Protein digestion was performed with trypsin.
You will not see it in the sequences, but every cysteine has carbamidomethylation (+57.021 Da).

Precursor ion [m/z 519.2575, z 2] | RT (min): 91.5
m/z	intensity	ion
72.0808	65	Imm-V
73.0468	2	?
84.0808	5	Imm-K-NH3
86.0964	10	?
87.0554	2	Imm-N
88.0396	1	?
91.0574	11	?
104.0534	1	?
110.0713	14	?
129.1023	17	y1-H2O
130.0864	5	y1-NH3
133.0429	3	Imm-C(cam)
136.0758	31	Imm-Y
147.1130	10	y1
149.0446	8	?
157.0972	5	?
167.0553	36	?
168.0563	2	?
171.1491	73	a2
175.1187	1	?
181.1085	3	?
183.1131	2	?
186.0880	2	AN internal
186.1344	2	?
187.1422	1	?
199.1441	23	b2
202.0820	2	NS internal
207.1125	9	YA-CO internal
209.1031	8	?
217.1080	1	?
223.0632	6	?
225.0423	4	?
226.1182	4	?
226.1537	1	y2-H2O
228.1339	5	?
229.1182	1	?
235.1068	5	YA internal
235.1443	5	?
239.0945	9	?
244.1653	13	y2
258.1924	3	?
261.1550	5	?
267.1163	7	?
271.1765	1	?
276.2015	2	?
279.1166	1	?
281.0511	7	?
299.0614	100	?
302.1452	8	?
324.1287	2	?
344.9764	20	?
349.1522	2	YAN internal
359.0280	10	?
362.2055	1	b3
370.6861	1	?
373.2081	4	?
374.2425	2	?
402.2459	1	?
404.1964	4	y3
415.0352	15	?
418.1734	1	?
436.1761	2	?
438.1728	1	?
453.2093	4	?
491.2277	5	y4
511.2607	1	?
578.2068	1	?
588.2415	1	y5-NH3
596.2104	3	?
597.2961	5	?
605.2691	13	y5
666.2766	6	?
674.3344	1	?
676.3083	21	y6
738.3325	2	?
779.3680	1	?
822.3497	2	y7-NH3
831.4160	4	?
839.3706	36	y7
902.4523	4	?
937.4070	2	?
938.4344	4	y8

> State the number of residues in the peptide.
A total of 9 residues.

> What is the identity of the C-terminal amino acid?
Lysine (K).

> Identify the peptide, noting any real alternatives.
VVYANSCPK
P(correct): 0.99
Next best: none found

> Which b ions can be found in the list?
b2 and b3.

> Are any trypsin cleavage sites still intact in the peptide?
Count: 0.

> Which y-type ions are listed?
y1, y2, y3, y4, y5, y6, y7 and y8.